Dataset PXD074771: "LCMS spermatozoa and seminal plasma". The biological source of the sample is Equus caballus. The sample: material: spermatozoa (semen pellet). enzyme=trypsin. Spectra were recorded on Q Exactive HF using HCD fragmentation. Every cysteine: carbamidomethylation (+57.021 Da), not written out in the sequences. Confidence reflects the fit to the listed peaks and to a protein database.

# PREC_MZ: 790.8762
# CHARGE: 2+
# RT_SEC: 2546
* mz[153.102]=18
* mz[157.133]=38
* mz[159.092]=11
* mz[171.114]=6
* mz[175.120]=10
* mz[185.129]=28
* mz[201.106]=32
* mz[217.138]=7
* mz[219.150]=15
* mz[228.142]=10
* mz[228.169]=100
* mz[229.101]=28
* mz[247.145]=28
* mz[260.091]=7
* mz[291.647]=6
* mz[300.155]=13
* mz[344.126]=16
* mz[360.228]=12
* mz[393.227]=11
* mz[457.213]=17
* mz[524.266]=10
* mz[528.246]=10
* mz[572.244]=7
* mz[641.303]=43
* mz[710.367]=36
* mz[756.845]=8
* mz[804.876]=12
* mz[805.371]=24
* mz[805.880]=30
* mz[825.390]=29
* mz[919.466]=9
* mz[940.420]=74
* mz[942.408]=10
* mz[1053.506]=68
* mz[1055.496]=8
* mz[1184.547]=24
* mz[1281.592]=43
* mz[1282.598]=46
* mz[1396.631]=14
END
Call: ALDPMLDDSVMFAR
Probability: 99%
Other possibilities: none close
Modifications: none
Precursor error: +0.3 ppm
Bonds covered: 10 of 13
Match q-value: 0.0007
From protein: Hormone-sensitive lipase (LIPE, A0A5F5PSX1)
Position in protein: 1010-1023
Organism: Equus caballus
Cleavage: one end was not made by the enzyme
Order taken from the database: A1-L2, S9-V10, F12-A13
Explained peaks: 175.120 (y1); 393.227 (y3); 524.266 (y4); 710.367 (y6); 825.390 (y7); 940.420 (y8); 1053.506 (y9); 1184.547 (y10); 1281.592 (y11); 641.303 (y11^2+); 1396.631 (y12); 185.129 (b2); 300.155 (b3); 528.246 (b5); 157.133 (a2); 201.106 (internal-PM-CO); 229.101 (internal-PM); 344.126 (internal-DPM); 457.213 (internal-LDPM); 1282.598 (y11 M+1)